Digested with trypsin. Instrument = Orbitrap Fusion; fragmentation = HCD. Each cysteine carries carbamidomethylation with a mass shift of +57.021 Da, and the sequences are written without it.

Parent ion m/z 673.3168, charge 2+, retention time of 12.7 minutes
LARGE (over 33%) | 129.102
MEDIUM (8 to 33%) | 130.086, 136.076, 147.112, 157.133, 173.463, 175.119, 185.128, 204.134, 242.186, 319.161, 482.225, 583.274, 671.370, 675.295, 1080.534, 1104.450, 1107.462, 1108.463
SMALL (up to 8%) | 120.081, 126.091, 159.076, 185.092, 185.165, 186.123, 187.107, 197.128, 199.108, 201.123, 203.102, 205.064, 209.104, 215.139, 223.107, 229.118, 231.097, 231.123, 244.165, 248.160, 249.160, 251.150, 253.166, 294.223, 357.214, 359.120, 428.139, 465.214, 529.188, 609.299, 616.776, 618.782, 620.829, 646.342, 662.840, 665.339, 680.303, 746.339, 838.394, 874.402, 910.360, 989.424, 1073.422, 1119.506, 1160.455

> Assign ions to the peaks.
y1 = 147.112, y2 = 204.134, y3 = 319.161, y4 = 482.225, y5 = 583.274, y6 = 746.339, y7 = 874.402, y8 = 989.424, y9 = 1104.450, y10(2+) = 616.776, b2 = 242.186, b3 = 357.214, y1-H2O = 129.102, y1-NH3 = 130.086, y2-H2O = 186.123, y2-NH3 = 187.107, int. DDQ = 359.120, imm Y = 136.076

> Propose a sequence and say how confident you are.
{"LKDDQYTYDGK": 0.99}

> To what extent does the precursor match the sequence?
Calc. m/z 673.3172, error -0.5 ppm.

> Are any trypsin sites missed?
1; cleavage was missed after K2.

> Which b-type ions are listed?
b2 and b3.

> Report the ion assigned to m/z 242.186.
m/z 242.186 is due to b2, that is, the first 2 residues (LK), charge 1+.